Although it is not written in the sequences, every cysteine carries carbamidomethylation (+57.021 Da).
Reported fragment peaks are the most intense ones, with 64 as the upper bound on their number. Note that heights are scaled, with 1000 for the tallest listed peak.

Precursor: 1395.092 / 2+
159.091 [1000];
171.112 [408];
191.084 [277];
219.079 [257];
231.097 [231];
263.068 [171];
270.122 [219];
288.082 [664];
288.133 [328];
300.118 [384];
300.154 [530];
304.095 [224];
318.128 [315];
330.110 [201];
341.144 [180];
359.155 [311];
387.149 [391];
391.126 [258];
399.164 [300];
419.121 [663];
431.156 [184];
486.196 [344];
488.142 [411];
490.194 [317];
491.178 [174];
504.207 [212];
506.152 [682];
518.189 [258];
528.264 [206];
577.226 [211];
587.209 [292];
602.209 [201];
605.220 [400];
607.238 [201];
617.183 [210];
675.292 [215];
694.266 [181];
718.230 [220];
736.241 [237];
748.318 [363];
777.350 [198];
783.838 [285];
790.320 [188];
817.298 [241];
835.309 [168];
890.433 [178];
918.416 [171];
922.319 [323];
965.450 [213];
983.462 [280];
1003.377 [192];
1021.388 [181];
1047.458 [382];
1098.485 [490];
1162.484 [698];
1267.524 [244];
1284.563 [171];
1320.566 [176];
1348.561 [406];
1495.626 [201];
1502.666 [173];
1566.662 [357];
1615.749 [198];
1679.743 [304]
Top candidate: AVELDM(ox)DKEDWFAIWTESMGDDVA
Posterior probability: 0.99
PTMs: oxidation on M6; Molecular formula: C122H177N27O44S2; Intensity explained: 56%; Bond coverage: 14 of 23; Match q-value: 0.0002; Observed mass: 2788.169 Da
Fragment annotation: 159.09 (imm W); 1162.48 (b10); 288.08 (internal GDD); 419.12 (internal MGDD); 300.15 (b3); 1098.49 (b10-CH4SO); 171.11 (b2); 1348.56 (b11); 387.15 (internal GDDV); 300.12 (internal TES-H2O); 1047.46 (b9); 748.32 (b12++); 1566.66 (b13); 318.13 (internal TES); 1679.74 (b14); 783.84 (b13++); 983.46 (b9-CH4SO); 391.13 (internal SMGD); 304.10 (internal MGD); 675.29 (b6); 504.21 (internal WTES); 528.26 (b5); 1495.63 (b12); 607.24 (y6); 1615.75 (b14-CH4SO); 790.32 (b7); 694.27 (y7); 1320.57 (a11); 491.18 (internal LDM(ox)D); 1502.67 (b13-CH4SO); 1284.56 (b11-CH4SO); 918.42 (b8)

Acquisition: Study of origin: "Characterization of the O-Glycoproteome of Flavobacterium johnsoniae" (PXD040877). Biological source: Flavobacterium johnsoniae UW101. The sample: strain: UW101; material: soluble fraction; extract: SDS-PAGE gel bands, trypsin digest. Protease: trypsin. What were the spectra measured on? Orbitrap Fusion Lumos.